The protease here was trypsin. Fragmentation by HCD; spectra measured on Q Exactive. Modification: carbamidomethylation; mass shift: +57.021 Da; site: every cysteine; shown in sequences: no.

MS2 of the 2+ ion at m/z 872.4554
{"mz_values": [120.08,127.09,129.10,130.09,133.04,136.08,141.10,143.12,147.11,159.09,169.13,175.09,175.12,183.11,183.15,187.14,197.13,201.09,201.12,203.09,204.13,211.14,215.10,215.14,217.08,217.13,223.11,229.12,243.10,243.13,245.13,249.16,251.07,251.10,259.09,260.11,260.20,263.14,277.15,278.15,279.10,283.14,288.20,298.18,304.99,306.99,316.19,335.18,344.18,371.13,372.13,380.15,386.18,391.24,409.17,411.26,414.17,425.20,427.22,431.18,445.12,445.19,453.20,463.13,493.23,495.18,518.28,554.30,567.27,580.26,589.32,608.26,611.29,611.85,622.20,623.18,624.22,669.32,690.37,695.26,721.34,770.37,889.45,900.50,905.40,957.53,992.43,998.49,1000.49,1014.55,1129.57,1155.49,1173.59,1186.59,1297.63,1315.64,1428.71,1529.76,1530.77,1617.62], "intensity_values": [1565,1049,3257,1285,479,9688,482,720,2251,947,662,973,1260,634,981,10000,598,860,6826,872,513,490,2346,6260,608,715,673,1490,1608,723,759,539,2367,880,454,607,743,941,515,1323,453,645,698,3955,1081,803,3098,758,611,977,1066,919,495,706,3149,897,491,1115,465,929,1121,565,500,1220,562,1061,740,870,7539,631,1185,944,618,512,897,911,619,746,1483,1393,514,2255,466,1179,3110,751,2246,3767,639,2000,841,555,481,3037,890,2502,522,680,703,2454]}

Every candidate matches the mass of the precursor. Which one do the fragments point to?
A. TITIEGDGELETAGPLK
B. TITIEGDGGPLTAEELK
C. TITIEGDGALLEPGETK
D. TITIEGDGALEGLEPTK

Option: B; peptide: TITIEGDGGPLTAEELK.

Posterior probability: 99%
Interpreted peaks: 129.10 [y1-H2O]; 130.09 [y1-NH3]; 147.11 [y1]; 187.14 [a2]; 197.13 [b2-H2O]; 215.14 [b2]; 260.20 [y2]; 298.18 [b3-H2O]; 316.19 [b3]; 344.18 [TIE internal]; 411.26 [b4-H2O]; 518.28 [y4]; 589.32 [y5]; 690.37 [y6]; 900.50 [y8]; 957.53 [y9]; 1014.55 [y10]; 1129.57 [y11]; 1186.59 [y12]; 1297.63 [y13-H2O]; 1315.64 [y13]; 1428.71 [y14]; 1529.76 [y15]; 1530.77 [y15 13C]